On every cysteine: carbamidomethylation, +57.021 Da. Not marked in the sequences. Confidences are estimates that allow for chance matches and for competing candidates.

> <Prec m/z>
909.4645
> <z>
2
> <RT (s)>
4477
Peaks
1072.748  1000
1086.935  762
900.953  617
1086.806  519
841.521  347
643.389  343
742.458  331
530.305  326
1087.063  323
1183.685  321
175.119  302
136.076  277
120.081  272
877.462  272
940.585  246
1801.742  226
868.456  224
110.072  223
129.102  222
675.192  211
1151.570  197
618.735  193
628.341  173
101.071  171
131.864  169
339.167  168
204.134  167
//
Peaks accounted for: Imm-Q = 101.071, Imm-F = 120.081, y1 = 175.119, y4 = 530.305, y5 = 643.389, y6 = 742.458, y7 = 841.521, precursor-CH4SO++ = 877.462, precursor-NH3++ = 900.953, y8 = 940.585, y10 = 1183.685
Peptide call: M[Oxidation]PDQFDQVVVLNQLR (almost certain)
Modified residues: oxidation on M1 | Molecular formula: C79H128N22O25S | Matched intensity: 41% | Bond coverage: 7 of 14 | Protein: Unconventional myosin-X (Myo10, F8VQB6) | Neutral mass: 1816.914 Da

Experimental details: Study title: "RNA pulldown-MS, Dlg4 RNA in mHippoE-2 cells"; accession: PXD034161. Sample: Mus musculus. The sample: strain: mHippoE-2; material: hippocampal cell line lysate; extract: RNA pulldown, streptavidin-agarose, biotin elution. Digestion of the proteins employed trypsin. What were the spectra measured on? Q Exactive HF.